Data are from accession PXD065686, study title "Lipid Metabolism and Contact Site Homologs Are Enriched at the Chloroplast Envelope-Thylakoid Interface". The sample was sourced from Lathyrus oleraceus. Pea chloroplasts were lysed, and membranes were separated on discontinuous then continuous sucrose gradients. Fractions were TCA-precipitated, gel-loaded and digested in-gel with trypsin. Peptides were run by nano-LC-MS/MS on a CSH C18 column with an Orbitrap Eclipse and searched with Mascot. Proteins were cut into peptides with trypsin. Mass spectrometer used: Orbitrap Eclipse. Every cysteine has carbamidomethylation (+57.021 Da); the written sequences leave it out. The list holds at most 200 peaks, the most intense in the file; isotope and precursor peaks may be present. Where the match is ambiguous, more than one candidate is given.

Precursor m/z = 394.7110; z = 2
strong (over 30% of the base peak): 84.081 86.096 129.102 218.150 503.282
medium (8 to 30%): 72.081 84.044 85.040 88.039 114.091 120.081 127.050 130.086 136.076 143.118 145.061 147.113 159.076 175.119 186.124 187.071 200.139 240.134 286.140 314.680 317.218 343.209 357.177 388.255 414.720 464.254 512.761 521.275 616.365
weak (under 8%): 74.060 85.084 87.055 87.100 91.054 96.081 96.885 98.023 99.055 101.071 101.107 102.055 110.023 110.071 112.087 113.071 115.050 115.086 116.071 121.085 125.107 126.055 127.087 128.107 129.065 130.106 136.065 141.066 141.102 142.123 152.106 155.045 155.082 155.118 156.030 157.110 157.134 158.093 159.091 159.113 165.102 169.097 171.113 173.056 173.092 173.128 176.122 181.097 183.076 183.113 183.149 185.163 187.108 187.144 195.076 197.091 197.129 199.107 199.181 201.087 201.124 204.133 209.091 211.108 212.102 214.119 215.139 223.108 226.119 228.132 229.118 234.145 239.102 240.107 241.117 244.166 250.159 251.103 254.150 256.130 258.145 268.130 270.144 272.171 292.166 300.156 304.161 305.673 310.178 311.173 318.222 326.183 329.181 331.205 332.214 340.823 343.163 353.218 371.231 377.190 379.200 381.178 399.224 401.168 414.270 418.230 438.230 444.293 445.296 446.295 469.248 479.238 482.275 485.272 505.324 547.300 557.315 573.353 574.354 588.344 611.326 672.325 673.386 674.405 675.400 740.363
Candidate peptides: {"LDGGLDAK": "likely"}
Explained peaks:
147.113 y1
218.150 y2
503.282 y5
229.118 b2
286.140 b3
343.163 b4
129.102 y1-H2O
130.086 y1-NH3
200.139 y2-H2O
485.272 y5-H2O
211.108 b2-H2O
268.130 b3-H2O
201.124 a2
258.145 a3
228.132 internal GGL
300.156 internal LDA
357.177 internal GLDA
84.081 immonium K-NH3
86.096 immonium L/I
88.039 immonium D
101.107 immonium K
85.084 immonium K-NH3 13C
87.100 immonium L/I 13C
130.106 y1-H2O 13C